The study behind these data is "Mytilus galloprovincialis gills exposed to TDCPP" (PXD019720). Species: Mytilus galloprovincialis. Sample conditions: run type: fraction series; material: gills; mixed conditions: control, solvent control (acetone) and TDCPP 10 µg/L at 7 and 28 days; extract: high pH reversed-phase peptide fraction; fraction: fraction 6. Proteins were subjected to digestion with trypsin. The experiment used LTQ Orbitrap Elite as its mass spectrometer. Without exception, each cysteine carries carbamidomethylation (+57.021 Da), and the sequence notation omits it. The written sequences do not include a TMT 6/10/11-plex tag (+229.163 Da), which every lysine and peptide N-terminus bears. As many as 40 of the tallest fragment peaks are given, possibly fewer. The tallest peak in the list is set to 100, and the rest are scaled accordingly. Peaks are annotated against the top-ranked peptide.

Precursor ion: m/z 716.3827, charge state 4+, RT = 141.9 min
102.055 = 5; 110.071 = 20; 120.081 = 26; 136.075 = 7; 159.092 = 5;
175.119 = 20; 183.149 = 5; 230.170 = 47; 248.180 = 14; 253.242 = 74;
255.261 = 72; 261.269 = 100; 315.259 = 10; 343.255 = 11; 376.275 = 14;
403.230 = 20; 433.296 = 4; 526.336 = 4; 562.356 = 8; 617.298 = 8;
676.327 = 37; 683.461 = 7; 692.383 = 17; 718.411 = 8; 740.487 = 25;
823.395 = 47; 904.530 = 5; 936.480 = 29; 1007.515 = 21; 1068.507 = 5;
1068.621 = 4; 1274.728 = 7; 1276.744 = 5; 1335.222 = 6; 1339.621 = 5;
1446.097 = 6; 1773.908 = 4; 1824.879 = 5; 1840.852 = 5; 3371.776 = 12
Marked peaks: 175.119 [y1 +R]; 403.230 [y3 +VE]; 676.327 [y6 +GTD]; 823.395 [y7 +F]; 936.480 [y8 +L]; 1007.515 [y9 +A]; 1339.621 [y12 +SNM]; 102.055 [E immonium]; 120.081 [F immonium]; 136.075 [Y immonium]; 159.092 [W immonium]; 230.170 [tag ion]
Ranking:
1) KYDWKDSNMALFGTDVER [high]
PTMs: only the fixed ones; Elemental formula: C120[13C]12H203N28[15N]3O37S; Precursor mass error: +0.9 ppm; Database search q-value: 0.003; Protein: Actin-modulator (MGAL_10B082711, A0A8B6HGI4); Species: Mytilus galloprovincialis; Order not shown by the fragments: K1-D6, S7-M9, G13-D15, V16-E17